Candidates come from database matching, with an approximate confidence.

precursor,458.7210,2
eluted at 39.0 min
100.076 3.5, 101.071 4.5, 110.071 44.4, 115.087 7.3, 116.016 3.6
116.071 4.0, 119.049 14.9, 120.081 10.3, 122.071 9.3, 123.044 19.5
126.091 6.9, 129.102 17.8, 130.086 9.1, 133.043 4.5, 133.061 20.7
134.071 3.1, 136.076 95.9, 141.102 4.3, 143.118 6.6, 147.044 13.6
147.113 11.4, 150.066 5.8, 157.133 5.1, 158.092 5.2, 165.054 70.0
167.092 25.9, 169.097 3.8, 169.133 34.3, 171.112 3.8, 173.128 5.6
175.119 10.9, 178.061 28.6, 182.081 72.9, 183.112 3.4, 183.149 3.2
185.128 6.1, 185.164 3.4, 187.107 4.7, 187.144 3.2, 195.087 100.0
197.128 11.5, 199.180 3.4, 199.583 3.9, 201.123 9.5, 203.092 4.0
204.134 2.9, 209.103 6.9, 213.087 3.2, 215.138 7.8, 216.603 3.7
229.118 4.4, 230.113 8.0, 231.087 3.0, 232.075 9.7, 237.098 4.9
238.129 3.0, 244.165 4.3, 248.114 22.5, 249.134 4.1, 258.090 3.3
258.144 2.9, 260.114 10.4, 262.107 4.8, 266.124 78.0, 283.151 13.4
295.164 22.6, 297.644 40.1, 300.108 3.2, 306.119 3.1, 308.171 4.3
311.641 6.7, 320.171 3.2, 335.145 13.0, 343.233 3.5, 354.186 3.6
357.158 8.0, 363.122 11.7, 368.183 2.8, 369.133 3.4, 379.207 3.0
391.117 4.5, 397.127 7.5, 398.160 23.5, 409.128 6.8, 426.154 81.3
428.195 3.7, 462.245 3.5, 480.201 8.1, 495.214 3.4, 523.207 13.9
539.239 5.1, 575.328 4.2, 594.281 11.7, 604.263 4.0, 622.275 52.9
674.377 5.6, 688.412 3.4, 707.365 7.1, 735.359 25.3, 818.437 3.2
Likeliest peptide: GHAC[Carbamidomethyl]PVLY - 98%
PTMs: carbamidomethylation on C4; Formula: C41H61N11O11S; Calculated mass: 915.4273 Da; Error: +0.2 ppm; Explained intensity: 58%; From protein: Transketolase (bma-tkt-1, A0A0K0IYT1); Location: 70-77; Neutral mass: 915.427 Da; Peptide ends: one end was not made by the enzyme; Residues the ladder does not order: G1-H2
Annotation: H immonium = 110.071, C(cam) immonium = 133.043, Y immonium = 136.076, a(2) = 167.092, PV-CO internal = 169.133, y(1) = 182.081, b(2) = 195.087, PV internal = 197.128, HA internal = 209.103, AC[Carbamidomethyl] internal = 232.075, a(3) = 238.129, b(3)-H2O = 248.114, C[Carbamidomethyl]P internal = 258.090, b(5)(2+) = 262.107, b(3) = 266.124, y(2) = 295.164, b(6)(2+) = 311.641, C[Carbamidomethyl]PV internal = 357.158, b(7)(2+) = 368.183, HAC[Carbamidomethyl] internal = 369.133, a(4) = 398.160, b(4) = 426.154, AC[Carbamidomethyl]PV internal = 428.195, a(5) = 495.214, b(5) = 523.207, a(6) = 594.281, b(6)-H2O = 604.263, b(6) = 622.275, a(7) = 707.365, b(7) = 735.359

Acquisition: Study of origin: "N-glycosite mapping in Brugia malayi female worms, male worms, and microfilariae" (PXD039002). Species: Brugia malayi. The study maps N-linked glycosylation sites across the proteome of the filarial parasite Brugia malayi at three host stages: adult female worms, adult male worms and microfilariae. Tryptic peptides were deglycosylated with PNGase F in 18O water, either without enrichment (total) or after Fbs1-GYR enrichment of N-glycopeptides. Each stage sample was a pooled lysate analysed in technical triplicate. Sample details: material: microfilariae; time: microfilariae; treatment: PNGase F deglycosylation in 18O water; extract: total tryptic peptides (no enrichment). Protein digestion was performed with trypsin. For these measurements the instrument was Q Exactive and fragmentation was done by HCD.